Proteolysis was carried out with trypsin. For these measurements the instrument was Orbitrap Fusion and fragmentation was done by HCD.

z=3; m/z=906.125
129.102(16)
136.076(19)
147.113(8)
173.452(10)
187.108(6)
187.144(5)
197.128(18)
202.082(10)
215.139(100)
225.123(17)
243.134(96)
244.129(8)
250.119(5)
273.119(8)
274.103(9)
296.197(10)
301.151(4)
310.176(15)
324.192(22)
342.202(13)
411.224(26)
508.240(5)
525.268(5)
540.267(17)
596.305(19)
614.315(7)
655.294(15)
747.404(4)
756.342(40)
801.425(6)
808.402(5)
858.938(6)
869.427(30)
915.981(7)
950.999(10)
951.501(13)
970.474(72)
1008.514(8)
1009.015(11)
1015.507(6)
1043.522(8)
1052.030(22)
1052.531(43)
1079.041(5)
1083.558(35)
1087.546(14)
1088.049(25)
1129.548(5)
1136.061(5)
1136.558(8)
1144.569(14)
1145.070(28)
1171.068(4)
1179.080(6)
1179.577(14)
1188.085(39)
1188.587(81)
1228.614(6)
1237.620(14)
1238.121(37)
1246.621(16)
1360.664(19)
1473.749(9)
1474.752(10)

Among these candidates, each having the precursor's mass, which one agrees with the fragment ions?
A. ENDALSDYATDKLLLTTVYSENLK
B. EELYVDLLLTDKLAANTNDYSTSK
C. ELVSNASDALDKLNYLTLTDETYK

ELVSNASDALDKLNYLTLTDETYK, choice C.

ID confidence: very high, 99%
Annotation: 129.102 (y1-H2O); 136.076 (imm. Y); 147.113 (y1); 187.108 (internal-VS); 202.082 (internal-SN); 215.139 (a2); 225.123 (b2-H2O); 243.134 (b2); 244.129 (internal-DK); 273.119 (internal-SNA); 274.103 (internal-ASD); 301.151 (internal-VSN); 310.176 (y2); 324.192 (b3-H2O); 342.202 (b3); 411.224 (y3); 525.268 (b5-H2O); 540.267 (y4); 596.305 (b6-H2O); 614.315 (b6); 655.294 (y5); 756.342 (y6); 801.425 (y13++); 808.402 (b15-H2O++); 858.938 (y14++); 869.427 (y7); 950.999 (y16++); 951.501 (y16++ M+1); 970.474 (y8); 1008.514 (y17++); 1009.015 (y17++ M+1); 1043.522 (y18-NH3++); 1052.030 (y18++); 1052.531 (y18++ M+1); 1079.041 (y19-NH3++); 1083.558 (y9); 1087.546 (y19++); 1088.049 (y19++ M+1); 1136.061 (y20-NH3++); 1136.558 (y20-NH3++ M+1); 1144.569 (y20++); 1145.070 (b21-NH3++); 1179.080 (y21-H2O++); 1179.577 (y21-NH3++); 1188.085 (y21++); 1188.587 (y21++ M+1); 1228.614 (y10-H2O); 1237.620 (y22++); 1238.121 (y22++ M+1); 1246.621 (y10); 1360.664 (y11); 1473.749 (y12); 1474.752 (y12 M+1)